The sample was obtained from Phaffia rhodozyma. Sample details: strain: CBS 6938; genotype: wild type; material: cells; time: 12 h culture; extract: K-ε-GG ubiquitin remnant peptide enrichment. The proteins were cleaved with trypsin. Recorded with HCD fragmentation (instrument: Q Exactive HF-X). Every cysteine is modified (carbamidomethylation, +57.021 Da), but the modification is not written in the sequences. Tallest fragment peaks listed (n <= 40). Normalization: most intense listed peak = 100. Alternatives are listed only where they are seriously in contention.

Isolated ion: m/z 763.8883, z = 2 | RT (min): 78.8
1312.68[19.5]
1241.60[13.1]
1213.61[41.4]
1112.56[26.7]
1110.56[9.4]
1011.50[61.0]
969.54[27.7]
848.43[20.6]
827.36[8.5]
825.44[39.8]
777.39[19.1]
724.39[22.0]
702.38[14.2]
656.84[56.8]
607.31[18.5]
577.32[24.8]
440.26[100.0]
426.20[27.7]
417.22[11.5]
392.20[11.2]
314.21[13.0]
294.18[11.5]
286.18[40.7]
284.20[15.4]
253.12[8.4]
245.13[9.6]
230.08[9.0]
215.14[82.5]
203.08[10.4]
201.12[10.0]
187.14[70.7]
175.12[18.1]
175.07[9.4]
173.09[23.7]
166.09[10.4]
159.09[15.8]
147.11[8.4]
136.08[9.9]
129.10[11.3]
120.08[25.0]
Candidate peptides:
1. TAIMVYAGSQIMNK: 99%
Calculated monoisotopic mass: 1525.7633 Da
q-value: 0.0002
Precursor neutral mass: 1525.762 Da
Interpreted peaks:
| m/z | ion |
|---|---|
| 129.10 | y1-18 |
| 136.08 | immonium Y |
| 147.11 | y1 |
| 173.09 | b2 |
| 286.18 | b3 |
| 392.20 | y3 |
| 417.22 | b4 |
| 777.39 | y7 |
| 848.43 | y8 |
| 1110.56 | y10 |
| 1241.60 | y11 |